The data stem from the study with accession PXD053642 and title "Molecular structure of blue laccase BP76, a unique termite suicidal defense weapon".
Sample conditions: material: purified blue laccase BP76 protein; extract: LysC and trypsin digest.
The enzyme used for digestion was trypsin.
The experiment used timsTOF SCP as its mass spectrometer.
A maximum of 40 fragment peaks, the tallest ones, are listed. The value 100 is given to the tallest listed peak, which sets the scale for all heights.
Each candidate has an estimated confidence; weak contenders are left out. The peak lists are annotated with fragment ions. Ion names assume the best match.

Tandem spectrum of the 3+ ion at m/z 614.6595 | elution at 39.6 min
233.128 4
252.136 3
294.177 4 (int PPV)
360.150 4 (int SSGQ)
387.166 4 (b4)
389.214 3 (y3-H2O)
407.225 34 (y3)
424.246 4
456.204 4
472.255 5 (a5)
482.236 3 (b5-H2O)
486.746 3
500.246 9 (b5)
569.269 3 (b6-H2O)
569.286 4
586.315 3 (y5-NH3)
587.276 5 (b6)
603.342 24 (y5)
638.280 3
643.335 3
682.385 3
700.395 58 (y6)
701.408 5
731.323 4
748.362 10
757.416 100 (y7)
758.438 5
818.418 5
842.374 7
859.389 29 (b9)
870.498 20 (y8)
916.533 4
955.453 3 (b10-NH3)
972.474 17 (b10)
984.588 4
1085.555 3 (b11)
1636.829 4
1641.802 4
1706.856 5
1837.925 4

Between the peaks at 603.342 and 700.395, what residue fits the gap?
Here the gap is 97.053, a match for proline (P) with its residue mass of 97.053.

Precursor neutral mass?
It is 1840.957 Da, since (m/z − 1.00728) × 3 gives that value.

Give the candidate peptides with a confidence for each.
1. GPTMLSSGQLIGPPVPYK - 0.99

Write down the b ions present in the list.
b4, b5, b6, b9, b10 and b11.

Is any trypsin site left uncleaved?
None.

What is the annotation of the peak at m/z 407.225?
You are looking at y3 at m/z 407.225, which corresponds to the last 3 residues (PYK), charge 1+.

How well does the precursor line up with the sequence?
m/z (calc) = 614.6658; error = -10.3 ppm.